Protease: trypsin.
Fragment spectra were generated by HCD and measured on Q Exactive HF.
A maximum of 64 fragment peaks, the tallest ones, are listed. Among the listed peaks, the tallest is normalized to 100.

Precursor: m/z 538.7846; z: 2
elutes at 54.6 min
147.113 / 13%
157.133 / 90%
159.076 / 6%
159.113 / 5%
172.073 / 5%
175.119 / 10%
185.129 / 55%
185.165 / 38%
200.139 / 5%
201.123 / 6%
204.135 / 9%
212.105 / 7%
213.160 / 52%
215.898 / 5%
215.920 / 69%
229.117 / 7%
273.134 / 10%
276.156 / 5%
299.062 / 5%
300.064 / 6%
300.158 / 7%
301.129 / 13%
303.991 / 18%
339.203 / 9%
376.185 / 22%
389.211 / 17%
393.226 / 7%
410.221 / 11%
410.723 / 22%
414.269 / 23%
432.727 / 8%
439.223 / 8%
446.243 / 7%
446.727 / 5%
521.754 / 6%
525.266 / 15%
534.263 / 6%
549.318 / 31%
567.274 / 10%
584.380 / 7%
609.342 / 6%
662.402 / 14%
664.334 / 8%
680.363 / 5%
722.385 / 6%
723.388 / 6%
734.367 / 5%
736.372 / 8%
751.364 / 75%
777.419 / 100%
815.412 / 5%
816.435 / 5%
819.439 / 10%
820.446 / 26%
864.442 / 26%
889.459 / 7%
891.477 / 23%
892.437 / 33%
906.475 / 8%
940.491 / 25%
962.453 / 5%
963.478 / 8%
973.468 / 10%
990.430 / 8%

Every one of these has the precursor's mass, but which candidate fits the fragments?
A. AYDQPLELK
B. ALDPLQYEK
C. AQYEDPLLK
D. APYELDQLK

Option B, ALDPLQYEK. The b and y ions that match come to 1 for A, 11 for B, 1 for C and 1 for D.

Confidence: 0.99
Assignments:
* 147.11 = y1
* 157.13 = a2
* 185.13 = b2
* 276.16 = y2
* 300.16 = b3
* 339.20 = internal-PLQ
* 389.21 = y6²⁺
* 439.22 = y3
* 446.73 = y7²⁺
* 567.27 = y4
* 680.36 = y5
* 777.42 = y6
* 892.44 = y7
Another precursor seems to contribute: NGEDLGVAFR [z=2] - b2 172.07, y1 175.12, y3 393.23, y5 549.32, y6 662.40, y8 906.48